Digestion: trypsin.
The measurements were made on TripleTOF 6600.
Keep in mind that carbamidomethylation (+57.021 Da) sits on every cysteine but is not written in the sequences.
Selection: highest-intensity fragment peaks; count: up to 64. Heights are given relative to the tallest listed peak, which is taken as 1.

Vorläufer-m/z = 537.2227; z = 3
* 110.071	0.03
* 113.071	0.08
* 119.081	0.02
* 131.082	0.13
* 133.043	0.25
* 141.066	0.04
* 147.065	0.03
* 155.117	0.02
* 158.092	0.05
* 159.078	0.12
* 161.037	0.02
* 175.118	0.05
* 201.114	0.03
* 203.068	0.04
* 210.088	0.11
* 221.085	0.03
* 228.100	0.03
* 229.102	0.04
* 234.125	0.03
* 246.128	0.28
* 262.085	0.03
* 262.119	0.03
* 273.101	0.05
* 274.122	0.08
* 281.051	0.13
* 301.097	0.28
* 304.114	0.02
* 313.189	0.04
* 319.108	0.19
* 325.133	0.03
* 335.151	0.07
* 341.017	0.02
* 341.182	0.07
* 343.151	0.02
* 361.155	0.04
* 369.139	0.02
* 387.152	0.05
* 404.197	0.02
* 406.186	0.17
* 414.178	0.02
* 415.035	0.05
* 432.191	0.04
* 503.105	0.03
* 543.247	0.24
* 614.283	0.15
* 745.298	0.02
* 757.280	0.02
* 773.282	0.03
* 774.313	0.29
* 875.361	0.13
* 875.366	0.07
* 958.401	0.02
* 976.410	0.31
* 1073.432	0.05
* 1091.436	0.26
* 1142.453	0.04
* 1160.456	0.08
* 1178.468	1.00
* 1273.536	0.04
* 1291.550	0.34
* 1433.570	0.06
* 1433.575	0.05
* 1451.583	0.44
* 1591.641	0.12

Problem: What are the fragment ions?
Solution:
  175.118 y1 +R
  335.151 y2 +C
  406.186 y3 +A
  543.247 y4 +H
  614.283 y5 +A
  774.313 y6 +C
  875.361 y7 +T
  976.410 y8 +T
  1091.436 y9 +D
  1178.468 y10 +S
  1291.550 y11 +L
  1451.583 y12 +C
  159.078 b2 +GT
  319.108 b3 +C
  432.191 b4 +L
  158.092 y1-NH3
  757.280 y6-NH3
  958.401 y8-H2O
  1073.432 y9-H2O
  1160.456 y10-H2O
  1273.536 y11-H2O
  1433.570 y12-H2O
  141.066 b2-H2O
  301.097 b3-H2O
  414.178 b4-H2O
  131.082 a2
  404.197 a4
  203.068 internal SD
  246.128 internal CL-CO
  262.085 internal TC
  274.122 internal CL
  304.114 internal SDT
  361.155 internal CLS
  110.071 imm H
  133.043 imm C(cam)

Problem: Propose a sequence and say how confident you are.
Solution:
1. GTCLSDTTCAHACR | almost certain, 99%

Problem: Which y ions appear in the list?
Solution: y1, y2, y3, y4, y5, y6, y7, y8, y9, y10, y11 and y12.

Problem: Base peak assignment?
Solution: m/z 1178.468 is identified as y10, representing the last 10 residues (SDTTCAHACR), charge 1+.